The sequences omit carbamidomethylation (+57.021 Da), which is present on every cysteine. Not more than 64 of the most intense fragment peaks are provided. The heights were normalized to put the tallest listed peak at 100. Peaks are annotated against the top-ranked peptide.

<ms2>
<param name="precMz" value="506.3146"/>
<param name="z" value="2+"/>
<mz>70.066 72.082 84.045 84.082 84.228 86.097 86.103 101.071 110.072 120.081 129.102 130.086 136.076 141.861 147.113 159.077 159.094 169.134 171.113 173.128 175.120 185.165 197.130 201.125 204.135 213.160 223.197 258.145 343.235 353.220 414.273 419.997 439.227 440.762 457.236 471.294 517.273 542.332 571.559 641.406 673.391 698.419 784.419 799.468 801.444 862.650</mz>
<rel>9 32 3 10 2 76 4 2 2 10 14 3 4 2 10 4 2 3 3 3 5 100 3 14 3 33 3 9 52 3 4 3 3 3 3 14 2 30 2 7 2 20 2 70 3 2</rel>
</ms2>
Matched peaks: 70.066 [imm P], 72.082 [imm V], 84.082 [imm K-NH3], 86.097 [imm L/I], 129.102 [y1-H2O+], 130.086 [y1-NH3+], 147.113 [y1+], 159.077 [internal-TG], 169.134 [internal-PV-CO], 171.113 [internal-VA], 173.128 [internal-VT-CO], 185.165 [a2+], 197.130 [internal-PV], 201.125 [internal-VT], 213.160 [b2+], 258.145 [internal-VTG], 343.235 [y3+], 353.220 [b4-H2O+], 414.273 [y4+], 440.762 [y10-H2O++], 471.294 [y5+], 542.332 [y6+], 641.406 [y7+], 698.419 [y8+], 799.468 [y9+]
Best candidate: IVTGVAGAPVK
Estimated probability: 99%
Formula: C46H82N12O13
Monoisotopic mass: 1010.6124 Da
Bond coverage: 8 of 10
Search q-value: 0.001

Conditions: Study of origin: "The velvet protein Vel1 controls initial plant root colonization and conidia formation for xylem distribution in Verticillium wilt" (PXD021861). The biological material was derived from Verticillium dahliae JR2. Digestion was done with trypsin. MS instrument: Q Exactive HF. The peak lists were processed by MaxQuant, which moves fragments of known charge to their 1+ m/z.